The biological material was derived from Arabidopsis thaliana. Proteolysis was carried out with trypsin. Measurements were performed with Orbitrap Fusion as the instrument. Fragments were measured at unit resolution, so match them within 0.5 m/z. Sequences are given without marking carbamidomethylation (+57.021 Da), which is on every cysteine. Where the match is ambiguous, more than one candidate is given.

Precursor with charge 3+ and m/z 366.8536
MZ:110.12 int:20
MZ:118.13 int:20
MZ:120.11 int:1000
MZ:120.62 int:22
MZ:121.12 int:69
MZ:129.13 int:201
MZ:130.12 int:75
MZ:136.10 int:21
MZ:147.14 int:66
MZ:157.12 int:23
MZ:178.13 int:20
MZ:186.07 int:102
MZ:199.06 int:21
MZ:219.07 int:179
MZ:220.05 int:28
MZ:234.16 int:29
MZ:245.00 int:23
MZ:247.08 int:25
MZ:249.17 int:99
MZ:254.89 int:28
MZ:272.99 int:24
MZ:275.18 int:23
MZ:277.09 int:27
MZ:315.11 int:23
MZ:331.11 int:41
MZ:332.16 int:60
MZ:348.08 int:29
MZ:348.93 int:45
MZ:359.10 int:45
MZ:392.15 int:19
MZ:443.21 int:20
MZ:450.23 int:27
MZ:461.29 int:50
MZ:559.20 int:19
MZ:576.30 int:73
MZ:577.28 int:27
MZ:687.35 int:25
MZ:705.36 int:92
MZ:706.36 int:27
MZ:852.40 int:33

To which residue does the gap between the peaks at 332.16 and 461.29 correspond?
The interval measures 129.13 and matches glutamate (E), residue mass 129.04.

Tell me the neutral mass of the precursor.
The expression (m/z − 1.00728) × 3 evaluates to 1097.539 Da.

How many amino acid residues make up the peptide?
It has 9 residues.

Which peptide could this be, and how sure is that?
#1 FVFEDEGKK 99%

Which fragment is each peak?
{"immonium F": 120.11, "y1-H2O": 129.13, "y1": 147.14, "a2": 219.07, "b2": 247.08, "y2": 275.18, "y3": 332.16, "y4": 461.29, "y5": 576.30, "y5 iso1": 577.28, "y6-H2O": 687.35, "y6": 705.36, "y6 iso1": 706.36, "y7": 852.40}

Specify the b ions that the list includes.
b2.